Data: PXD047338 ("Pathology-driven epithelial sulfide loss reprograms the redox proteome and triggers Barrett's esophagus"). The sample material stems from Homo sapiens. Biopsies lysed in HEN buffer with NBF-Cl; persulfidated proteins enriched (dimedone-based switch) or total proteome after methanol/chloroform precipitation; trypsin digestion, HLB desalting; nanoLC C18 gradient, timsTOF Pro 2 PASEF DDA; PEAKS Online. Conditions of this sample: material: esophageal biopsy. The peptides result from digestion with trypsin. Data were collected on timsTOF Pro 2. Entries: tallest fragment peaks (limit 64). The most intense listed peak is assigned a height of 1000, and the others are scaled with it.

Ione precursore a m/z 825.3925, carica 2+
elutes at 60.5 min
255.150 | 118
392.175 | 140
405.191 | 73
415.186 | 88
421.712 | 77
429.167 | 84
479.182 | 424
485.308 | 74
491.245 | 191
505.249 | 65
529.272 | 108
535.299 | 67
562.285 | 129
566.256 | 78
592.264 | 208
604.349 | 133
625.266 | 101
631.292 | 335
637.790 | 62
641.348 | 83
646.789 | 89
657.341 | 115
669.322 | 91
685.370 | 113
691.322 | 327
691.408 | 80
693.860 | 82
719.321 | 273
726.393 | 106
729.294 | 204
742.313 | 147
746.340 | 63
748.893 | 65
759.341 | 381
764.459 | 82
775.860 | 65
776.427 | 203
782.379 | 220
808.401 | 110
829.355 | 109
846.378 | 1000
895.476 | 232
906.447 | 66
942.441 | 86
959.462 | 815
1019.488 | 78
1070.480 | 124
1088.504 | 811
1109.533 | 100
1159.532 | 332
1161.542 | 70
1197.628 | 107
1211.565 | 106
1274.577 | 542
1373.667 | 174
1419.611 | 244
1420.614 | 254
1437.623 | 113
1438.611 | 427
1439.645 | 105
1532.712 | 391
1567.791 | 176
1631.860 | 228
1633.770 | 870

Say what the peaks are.
255.15 [y2 +HV]; 631.29 [y5 +M[Oxidation]QT]; 759.34 [y6 +Q]; 846.38 [y7 +S]; 959.46 [y8 +L]; 1088.50 [y9 +E]; 1159.53 [y10 +A]; 1274.58 [y11 +D]; 637.79 [y11++]; 1437.62 [y12 +Y]; 719.32 [y12++]; 775.86 [y13++ +L]; 491.25 [b4]; 562.29 [b5 +A]; 691.32 [b6 +E]; 1019.49 [b9 +LSQ]; 1532.71 [b13]; 742.31 [y6-NH3]; 782.38 [y7-CH4SO]; 829.36 [y7-NH3]; 415.19 [y7-NH3++]; 942.44 [y8-NH3]; 1070.48 [y9-H2O]; 1419.61 [y12-H2O]; 1420.61 [y12-NH3]

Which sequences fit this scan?
VLYDAELSQM[Oxidation]QTHV - confident

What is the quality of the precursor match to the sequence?
The error is -3.8 ppm, given a calculated m/z of 825.3956.

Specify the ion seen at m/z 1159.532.
That's y10 at m/z 1159.532, in other words the last 10 residues (AELSQMQTHV), charge 1+.

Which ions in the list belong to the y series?
y2, y5, y6, y7, y8, y9, y10, y11, y12 and y13.